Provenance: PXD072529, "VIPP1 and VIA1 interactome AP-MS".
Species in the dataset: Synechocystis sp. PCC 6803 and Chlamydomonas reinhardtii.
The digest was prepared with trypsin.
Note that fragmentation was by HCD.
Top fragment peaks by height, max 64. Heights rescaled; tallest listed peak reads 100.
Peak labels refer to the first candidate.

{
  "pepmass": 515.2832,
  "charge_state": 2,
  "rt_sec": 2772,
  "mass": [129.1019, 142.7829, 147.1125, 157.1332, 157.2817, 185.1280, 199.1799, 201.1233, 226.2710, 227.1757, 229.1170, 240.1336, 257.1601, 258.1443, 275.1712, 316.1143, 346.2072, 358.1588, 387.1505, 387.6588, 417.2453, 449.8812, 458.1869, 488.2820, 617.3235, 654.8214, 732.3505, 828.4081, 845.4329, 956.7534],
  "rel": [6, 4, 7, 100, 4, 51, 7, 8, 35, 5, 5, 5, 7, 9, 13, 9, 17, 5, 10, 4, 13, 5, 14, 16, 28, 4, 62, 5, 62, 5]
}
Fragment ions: 147.11 (y1), 275.17 (y2), 346.21 (y3), 417.25 (y4), 488.28 (y5), 617.32 (y6), 732.35 (y7), 845.43 (y8), 185.13 (b2), 129.10 (y1-H2O), 257.16 (y2-H2O), 258.14 (y2-NH3), 828.41 (y8-NH3), 157.13 (a2), 199.18 (internal-LL-CO), 201.12 (internal-LD-CO), 227.18 (internal-LL), 229.12 (internal-LD), 316.11 (internal-DEA), 358.16 (internal-LDE), 387.15 (internal-DEAA)
Top candidate: ALLDEAAAQK - very strong
Molecular formula: C44H76N12O16
Matched intensity: 85%
From protein: Peptidase M24 domain-containing protein (CHLRE_13g604650v5, A8JAW4)
Residues: 278-287
Species: Chlamydomonas reinhardtii